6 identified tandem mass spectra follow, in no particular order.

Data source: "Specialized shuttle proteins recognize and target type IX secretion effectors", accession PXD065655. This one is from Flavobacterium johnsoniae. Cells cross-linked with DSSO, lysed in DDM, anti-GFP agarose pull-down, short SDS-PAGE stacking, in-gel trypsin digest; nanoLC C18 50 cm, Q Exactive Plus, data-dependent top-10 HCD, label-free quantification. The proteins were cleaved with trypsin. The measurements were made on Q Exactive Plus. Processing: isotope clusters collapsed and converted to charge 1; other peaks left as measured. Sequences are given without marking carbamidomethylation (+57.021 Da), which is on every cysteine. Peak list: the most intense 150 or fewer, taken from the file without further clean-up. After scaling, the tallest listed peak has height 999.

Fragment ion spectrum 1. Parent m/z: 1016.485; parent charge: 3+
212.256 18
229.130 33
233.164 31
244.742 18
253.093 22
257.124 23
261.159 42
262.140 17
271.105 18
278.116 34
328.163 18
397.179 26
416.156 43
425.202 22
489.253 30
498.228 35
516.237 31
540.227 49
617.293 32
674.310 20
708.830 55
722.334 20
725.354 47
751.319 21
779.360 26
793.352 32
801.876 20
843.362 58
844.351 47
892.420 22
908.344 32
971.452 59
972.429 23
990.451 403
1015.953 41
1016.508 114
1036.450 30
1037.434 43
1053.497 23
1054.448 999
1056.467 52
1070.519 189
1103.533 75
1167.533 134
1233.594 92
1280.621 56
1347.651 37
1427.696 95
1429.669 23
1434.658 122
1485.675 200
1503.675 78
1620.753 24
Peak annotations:
* 1054.45 = y9
* 990.45 = y9-CH4SO
* 1070.52 = b14
* 1167.53 = y10
* 1434.66 = b17
* 1427.70 = y12
* 1233.59 = b15
* 1503.68 = b18-H2O
* 1103.53 = y10-CH4SO
* 971.45 = b13
* 843.36 = y7
* 1280.62 = y11
* 540.23 = y4
* 725.35 = b10-H2O
* 416.16 = int. PNGM[Oxidation]
* 1037.43 = y9-NH3
* 261.16 = int. FL
* 498.23 = b7-H2O
* 229.13 = a4
* 516.24 = b7
* 233.16 = int. FL-CO
* 1036.45 = y9-H2O
* 397.18 = b6-H2O
* 779.36 = y7-CH4SO
* 1620.75 = b19
* 257.12 = b4
* 1053.50 = b14-NH3
* 425.20 = y3
* 722.33 = y6-CH4SO
* 328.16 = int. GGNV
* 262.14 = y2
Assignment: GAGASATGGIGGNVYNSSVFLLPNGM[Oxidation]VDYDK
Probability correct: 0.99
Close rivals: -
Modified residues: oxidation on M26 | Chemical formula: C132H203N35O46S | Cleavages seen: 14 of 30 | Organism: Flavobacterium johnsoniae | Residues the ladder does not order: G1-A4, S5-T7, G8-N13, N16-S17, S18-V19, P23-N24, G25-V27, D30-K31

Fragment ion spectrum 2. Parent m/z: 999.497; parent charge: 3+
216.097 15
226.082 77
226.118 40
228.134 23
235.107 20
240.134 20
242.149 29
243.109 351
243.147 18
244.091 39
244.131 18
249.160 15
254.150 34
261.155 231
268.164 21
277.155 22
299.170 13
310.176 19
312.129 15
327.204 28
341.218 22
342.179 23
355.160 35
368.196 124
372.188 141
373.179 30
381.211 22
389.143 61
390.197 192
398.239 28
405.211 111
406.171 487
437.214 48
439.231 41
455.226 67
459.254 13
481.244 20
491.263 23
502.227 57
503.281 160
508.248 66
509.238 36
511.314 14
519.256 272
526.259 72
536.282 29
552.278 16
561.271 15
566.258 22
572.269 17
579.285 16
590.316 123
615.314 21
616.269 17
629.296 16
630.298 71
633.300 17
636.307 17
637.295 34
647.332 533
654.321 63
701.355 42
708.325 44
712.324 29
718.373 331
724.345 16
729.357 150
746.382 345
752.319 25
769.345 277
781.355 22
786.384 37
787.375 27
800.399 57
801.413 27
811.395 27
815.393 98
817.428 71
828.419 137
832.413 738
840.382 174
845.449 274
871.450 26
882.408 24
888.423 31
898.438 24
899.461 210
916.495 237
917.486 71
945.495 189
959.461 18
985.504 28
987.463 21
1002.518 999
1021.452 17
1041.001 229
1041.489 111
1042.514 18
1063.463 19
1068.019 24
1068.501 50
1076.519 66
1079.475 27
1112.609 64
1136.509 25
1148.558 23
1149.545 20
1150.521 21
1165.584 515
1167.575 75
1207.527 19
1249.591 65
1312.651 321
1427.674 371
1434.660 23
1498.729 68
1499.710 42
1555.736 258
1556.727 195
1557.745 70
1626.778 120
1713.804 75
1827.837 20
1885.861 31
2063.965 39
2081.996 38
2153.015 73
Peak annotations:
* 1002.52 = y10
* 832.41 = y8
* 647.33 = y6
* 1165.58 = y11
* 406.17 = b3
* 1427.67 = y13
* 243.11 = b2
* 746.38 = b6
* 718.37 = y7
* 1312.65 = y12
* 845.45 = b7
* 519.26 = b4
* 1555.74 = y15
* 916.50 = b8
* 261.16 = y2
* 1041.00 = y21++
* 899.46 = b8-NH3
* 1556.73 = y15 isotope
* 390.20 = y3
* 945.50 = y9
* 503.28 = y4
* 729.36 = b6-NH3
* 372.19 = y3-H2O
* 828.42 = b7-NH3
* 590.32 = y5
* 1626.78 = y16
* 405.21 = int. QYL
* 815.39 = y8-NH3
* 226.08 = b2-NH3
* 1713.80 = y17
* 526.26 = int. PVGNSA
* 1498.73 = y14
* 455.23 = int. PVGNS
* 1076.52 = y22++
* 1112.61 = b10
* 389.14 = b3-NH3
* 502.23 = b4-NH3
* 2063.97 = y21-NH3
* 244.09 = int. EN
* 254.15 = int. PVG
* 242.15 = int. LQ
* 398.24 = int. QVVA
* 985.50 = y10-NH3
* 327.20 = int. QVV
* 491.26 = a4
* 1148.56 = y11-NH3
* 228.13 = int. QV
* 341.22 = int. LQV
* 277.16 = int. YL
* 268.16 = int. VAP
* 481.24 = int. FYGI
* 1827.84 = y18
* 244.13 = y2-NH3
* 243.15 = y2-H2O
* 629.30 = b5-H2O
* 249.16 = int. YL-CO
* 216.10 = int. SAG
* 299.17 = int. INA
Assignment: NQYLQVVAPVGNSAGADFYGINAGSIENK
Probability correct: 0.99
Close rivals: -
Modified residues: none | Chemical formula: C132H202N36O44 | Cleavages seen: 24 of 28 | Organism: Flavobacterium johnsoniae | Residues the ladder does not order: N1-Q2, Q5-V6, P9-V10, N28-K29

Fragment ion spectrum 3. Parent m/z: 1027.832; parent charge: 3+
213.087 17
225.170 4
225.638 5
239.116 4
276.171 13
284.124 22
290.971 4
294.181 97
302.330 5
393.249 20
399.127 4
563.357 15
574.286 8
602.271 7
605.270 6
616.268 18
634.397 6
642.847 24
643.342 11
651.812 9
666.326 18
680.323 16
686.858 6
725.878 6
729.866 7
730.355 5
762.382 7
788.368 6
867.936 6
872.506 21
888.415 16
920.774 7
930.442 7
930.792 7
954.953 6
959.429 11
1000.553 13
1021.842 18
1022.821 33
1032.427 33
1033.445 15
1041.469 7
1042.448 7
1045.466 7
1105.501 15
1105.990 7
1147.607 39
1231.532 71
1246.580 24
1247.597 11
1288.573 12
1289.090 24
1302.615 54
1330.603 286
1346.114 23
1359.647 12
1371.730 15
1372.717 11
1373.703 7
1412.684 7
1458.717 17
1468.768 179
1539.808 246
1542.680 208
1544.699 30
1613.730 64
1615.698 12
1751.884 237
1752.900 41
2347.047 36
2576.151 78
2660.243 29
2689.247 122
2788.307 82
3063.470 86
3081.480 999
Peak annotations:
* 3081.48 = prec
* 1330.60 = b13
* 1539.81 = y14
* 1751.88 = y16
* 1542.68 = b15
* 1468.77 = y13
* 2689.25 = b26
* 294.18 = y2
* 2788.31 = b27
* 2576.15 = b25
* 1231.53 = b12
* 1613.73 = b16
* 1302.62 = y25-H2O++
* 1752.90 = y16 isotope
* 1147.61 = y10
* 2347.05 = b22
* 1032.43 = b9
* 642.85 = y11++
* 284.12 = int. PDA
* 872.51 = y8
* 393.25 = y3
* 616.27 = b12++
* 1021.84 = prec-H2O+++
* 213.09 = int. PD
* 1105.50 = b21++
* 563.36 = y5
* 1371.73 = y12
* 276.17 = y2-H2O
* 1000.55 = y9
* 1288.57 = b25++
* 959.43 = b19-NH3++
* 1041.47 = b20++
* 788.37 = b7
* 725.88 = y13-H2O++
* 867.94 = y16-NH3++
* 634.40 = y6
* 605.27 = int. PDAPSH
Assignment: WSVSGDREDAAGVPDAPSHFQHTAGLVFK
Probability correct: 0.99
Close rivals: -
Modified residues: none | Chemical formula: C137H201N39O43 | Cleavages seen: 17 of 28 | Organism: Flavobacterium johnsoniae | Residues the ladder does not order: W1-R7, E8-D9, A10-G12, P14-D15, F28-K29

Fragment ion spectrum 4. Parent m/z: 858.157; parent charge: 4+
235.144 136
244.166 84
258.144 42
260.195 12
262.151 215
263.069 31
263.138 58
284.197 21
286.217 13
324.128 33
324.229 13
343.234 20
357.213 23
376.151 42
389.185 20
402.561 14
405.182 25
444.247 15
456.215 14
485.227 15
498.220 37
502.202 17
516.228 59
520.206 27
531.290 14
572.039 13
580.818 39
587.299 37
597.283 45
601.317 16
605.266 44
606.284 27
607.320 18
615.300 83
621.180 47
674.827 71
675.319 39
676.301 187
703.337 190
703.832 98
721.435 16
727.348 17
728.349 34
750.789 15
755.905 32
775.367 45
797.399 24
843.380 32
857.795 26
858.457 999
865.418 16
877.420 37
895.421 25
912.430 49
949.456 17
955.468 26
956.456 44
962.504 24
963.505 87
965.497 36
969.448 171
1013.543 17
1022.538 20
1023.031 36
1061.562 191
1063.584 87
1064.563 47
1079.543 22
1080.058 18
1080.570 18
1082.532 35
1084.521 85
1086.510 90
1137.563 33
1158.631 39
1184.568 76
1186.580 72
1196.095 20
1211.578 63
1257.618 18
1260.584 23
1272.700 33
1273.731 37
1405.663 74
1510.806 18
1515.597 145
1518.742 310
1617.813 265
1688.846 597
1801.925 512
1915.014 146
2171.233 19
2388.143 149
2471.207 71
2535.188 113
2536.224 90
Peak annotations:
* 1688.85 = y16
* 1801.93 = y17
* 1518.74 = y14
* 1617.81 = y15
* 262.15 = y2
* 703.34 = y13++
* 676.30 = y6
* 969.45 = y9
* 2388.14 = y22
* 1915.01 = y18
* 1515.60 = b13
* 235.14 = a2
* 2535.19 = y23
* 1405.66 = y13
* 674.83 = y12++
* 1211.58 = y11
* 263.14 = b2
* 912.43 = y8
* 775.37 = y7
* 597.28 = y11-H2O++
* 605.27 = y5
* 376.15 = int. LM[Oxidation]D
* 258.14 = int. SGL
* 877.42 = b8-H2O
* 1023.03 = y19++ isotope
* 1082.53 = y10
* 324.13 = int. GHE
* 263.07 = int. M[Oxidation]D
* 606.28 = y11++
* 405.18 = int. SGLM[Oxidation]
* 895.42 = b8
* 1079.54 = y20++
* 284.20 = int. LAV
* 389.19 = b4-H2O
* 1022.54 = y19++
* 601.32 = y17+++
* 485.23 = y9++
Assignment: VYSGLM[Oxidation]DIM[Oxidation]DDNELLAVIGHEIGHVANNDSR
Probability correct: 0.99
Close rivals: -
Modified residues: oxidation on M6 and oxidation on M9 | Chemical formula: C144H229N41O52S2 | Cleavages seen: 20 of 30 | Residues the ladder does not order: V1-Y2, S3-I8, N27-D29, S30-R31

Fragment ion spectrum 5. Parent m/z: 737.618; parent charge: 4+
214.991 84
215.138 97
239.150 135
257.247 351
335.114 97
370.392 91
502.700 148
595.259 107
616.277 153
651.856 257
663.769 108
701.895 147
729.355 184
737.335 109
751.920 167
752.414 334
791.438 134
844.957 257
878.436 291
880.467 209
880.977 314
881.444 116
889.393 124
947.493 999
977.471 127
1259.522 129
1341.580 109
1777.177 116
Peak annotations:
* 947.49 = y8
* 651.86 = y11++
* 844.96 = y14++
* 880.47 = y15++
* 729.36 = b6
* 751.92 = y13++
* 616.28 = b5
* 1259.52 = b11
* 889.39 = b7
Assignment: LYHSDICNNAAWTVVQKPQNSNFIK
Probability correct: 0.90
Close rivals: -
Modified residues: only the fixed ones | Chemical formula: C131H199N37O39S | Cleavages seen: 8 of 24 | Organism: Flavobacterium johnsoniae | Residues the ladder does not order: L1-D5, N8-A10, T13-V14, V15-K17, P18-K25

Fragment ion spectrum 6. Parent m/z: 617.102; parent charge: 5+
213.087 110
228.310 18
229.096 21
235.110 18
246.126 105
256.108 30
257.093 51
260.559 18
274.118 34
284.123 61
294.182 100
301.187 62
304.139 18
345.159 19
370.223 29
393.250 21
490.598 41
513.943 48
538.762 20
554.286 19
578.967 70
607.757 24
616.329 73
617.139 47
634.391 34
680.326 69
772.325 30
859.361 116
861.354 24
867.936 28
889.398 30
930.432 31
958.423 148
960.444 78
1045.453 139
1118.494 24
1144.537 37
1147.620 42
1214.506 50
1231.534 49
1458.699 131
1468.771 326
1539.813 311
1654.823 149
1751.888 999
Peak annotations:
* 1751.89 = y16
* 1468.77 = y13
* 1539.81 = y14
* 1654.82 = y15
* 213.09 = int. PD
* 246.13 = a2
* 294.18 = y2
* 284.12 = int. PDA
* 1214.51 = b12-NH3
* 1231.53 = b12
* 513.94 = y14+++
* 1147.62 = y10
* 274.12 = b2
* 634.39 = y6
* 256.11 = b2-H2O
* 867.94 = y16-NH3++
* 607.76 = b12-NH3++
* 393.25 = y3
Assignment: WSVSGDREDAAGVPDAPSHFQHTAGLVFK
Probability correct: 0.90
Close rivals: -
Modified residues: none | Chemical formula: C137H201N39O43 | Cleavages seen: 10 of 28 | Organism: Flavobacterium johnsoniae | Residues the ladder does not order: W1-S2, V3-G12, P17-H19, F20-T23, A24-L26, F28-K29